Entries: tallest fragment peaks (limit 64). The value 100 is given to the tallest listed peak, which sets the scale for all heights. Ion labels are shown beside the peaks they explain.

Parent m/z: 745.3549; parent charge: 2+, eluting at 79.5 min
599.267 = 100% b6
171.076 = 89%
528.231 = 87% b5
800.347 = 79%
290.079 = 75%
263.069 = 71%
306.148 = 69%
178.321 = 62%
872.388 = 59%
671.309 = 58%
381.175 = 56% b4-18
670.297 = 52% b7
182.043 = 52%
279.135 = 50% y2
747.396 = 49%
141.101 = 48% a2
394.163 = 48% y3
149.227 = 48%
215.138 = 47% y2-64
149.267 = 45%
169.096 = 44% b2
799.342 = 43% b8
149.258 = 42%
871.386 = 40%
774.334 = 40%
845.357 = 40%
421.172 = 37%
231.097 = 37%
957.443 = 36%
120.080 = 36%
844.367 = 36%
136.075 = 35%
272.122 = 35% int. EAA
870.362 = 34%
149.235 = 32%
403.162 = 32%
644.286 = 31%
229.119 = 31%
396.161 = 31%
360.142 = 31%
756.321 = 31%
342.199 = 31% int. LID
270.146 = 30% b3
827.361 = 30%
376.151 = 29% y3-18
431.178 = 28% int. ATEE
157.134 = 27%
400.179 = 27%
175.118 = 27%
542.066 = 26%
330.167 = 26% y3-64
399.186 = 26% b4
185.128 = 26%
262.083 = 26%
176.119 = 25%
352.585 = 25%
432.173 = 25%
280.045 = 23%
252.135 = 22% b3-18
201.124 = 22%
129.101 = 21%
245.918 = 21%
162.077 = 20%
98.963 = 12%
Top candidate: [+26.0157]-AATEEAAEALIDM[+15.9949]L [probable]
Modified residues: an acetaldehyde adduct on the N-terminus and oxidation on M13 | Calculated monoisotopic mass: 1488.7018 Da | Precursor error: -4.4 ppm | Share of listed intensity explained: 31% | Residues the ladder does not order: A1-A2, A9-I11, M13-L14

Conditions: The biological material was derived from Methanococcus maripaludis. Recorded for this sample: material: Strep-Tactin affinity-purified protein complexes. The protein sample was treated with trypsin for digestion. Acquired on Orbitrap Fusion Lumos.